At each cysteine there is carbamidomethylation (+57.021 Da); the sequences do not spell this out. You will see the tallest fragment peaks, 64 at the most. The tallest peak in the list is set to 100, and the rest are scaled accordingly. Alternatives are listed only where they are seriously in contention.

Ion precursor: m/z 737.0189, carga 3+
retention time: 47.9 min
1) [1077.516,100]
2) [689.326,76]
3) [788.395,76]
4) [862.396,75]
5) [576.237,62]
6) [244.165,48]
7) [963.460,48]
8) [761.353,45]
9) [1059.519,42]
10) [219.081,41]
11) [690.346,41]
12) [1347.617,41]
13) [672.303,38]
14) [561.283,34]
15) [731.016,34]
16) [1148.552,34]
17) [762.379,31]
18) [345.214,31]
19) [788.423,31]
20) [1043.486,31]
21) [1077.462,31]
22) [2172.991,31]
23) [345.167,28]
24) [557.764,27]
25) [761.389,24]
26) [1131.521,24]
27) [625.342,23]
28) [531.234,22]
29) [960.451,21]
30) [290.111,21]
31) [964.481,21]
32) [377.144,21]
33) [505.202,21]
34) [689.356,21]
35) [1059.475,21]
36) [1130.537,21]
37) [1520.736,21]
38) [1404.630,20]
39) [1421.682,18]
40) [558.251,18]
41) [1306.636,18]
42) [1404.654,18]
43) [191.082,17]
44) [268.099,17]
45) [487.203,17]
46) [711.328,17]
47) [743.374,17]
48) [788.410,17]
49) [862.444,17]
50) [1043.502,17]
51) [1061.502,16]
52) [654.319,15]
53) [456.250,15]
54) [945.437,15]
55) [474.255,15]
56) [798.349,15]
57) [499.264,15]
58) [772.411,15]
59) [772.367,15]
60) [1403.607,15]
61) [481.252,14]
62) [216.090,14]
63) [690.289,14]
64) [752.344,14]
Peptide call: M[+15.9949]AASQALVDGTANTTAESETPK [0.90]
Modified residues: oxidation on M1
Chemical formula: C89H149N25O38S
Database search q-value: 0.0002
Species: Fasciola hepatica
Measured neutral mass: 2208.035 Da
Order taken from the database: M1-A2, A16-E17, P21-K22
Assigned peaks: {"y2": 244.165, "y3": 345.214, "y4": 474.255, "y5": 561.283, "y7": 761.353, "y9": 963.460, "y10": 1077.516, "y11": 1148.552, "y13": 1306.636, "y14 2+": 711.328, "y15": 1520.736, "b2": 219.081, "b3": 290.111, "b4": 377.144, "b5": 505.202, "b6": 576.237, "b7": 689.326, "b8": 788.395, "b10": 960.451, "b11": 1061.502, "b14": 1347.617, "y4-H2O": 456.250, "y9-H2O": 945.437, "y10-H2O": 1059.475, "y11-H2O": 1130.537, "y11-NH3": 1131.521, "y14-H2O": 1403.607, "y14-NH3": 1404.630, "y15-NH3 2+": 752.344, "b5-H2O": 487.203, "b7-NH3": 672.303, "b11-H2O": 1043.486, "a2": 191.082, "prec-H2O 3+": 731.016}

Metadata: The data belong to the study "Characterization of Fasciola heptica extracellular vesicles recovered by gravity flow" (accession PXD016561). Sample from Fasciola hepatica. Experimental condition: material: extracellular vesicles from excretory-secretory products; time: adult stage, 5 h culture; extract: gravity flow dialysis isolation. The digestion used trypsin.